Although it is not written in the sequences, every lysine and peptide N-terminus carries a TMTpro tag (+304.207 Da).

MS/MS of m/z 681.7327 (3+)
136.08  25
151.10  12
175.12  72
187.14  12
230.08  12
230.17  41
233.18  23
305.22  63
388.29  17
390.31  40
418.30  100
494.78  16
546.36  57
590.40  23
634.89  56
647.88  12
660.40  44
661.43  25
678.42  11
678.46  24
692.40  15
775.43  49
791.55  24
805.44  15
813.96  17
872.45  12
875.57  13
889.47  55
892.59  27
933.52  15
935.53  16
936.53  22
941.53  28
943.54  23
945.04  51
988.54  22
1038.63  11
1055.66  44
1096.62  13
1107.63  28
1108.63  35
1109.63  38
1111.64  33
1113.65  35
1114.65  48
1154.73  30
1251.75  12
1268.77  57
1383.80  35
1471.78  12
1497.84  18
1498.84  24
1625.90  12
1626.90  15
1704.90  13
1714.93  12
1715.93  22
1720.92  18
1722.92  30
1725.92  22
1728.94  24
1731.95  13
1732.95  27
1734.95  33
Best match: LQNN[+0.9840]NVYTIAKR - 0.99
PTMs: deamidation on N4; Chemical formula: C78[13C]14H153N21[15N]4O26; Calculated mass: 2042.1770 Da; Error: -0.3 ppm; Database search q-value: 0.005; Source protein: AP-2 complex subunit beta (Ap2b1, Q9DBG3); Residues: 868-879; Precursor neutral mass: 2042.176 Da
Explained peaks: Imm-Y 136.08; y(1) 175.12; internal NN[+0.9840] 230.08; cleaved tag 305.22; a(1) 390.31; b(1) 418.30; b(2) 546.36; y(2)-NH3 590.40; y(8)^2+ 634.89; b(3) 660.40; y(3)-NH3 661.43; y(3) 678.46; y(9)^2+ 692.40; b(4) 775.43; y(4) 791.55; b(5)-NH3 872.45; y(5)-NH3 875.57; b(5) 889.47; y(5) 892.59; b(6) 988.54; y(6)-NH3 1038.63; y(6) 1055.66; y(7) 1154.73; y(8)-NH3 1251.75; y(8) 1268.77; y(9) 1383.80; y(10) 1497.84; y(10) 13C 1498.84; y(11) 1625.90; y(11) 13C 1626.90

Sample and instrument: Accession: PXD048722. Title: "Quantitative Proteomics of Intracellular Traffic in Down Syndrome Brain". This sample is of Mus musculus origin. The sample: strain: Ts65Dn x B6C3F1 offspring; material: cerebral cortex synaptic fraction; extract: Triton-insoluble synaptic fraction. The digest was prepared with trypsin. Mass spectrometer used: Orbitrap Fusion.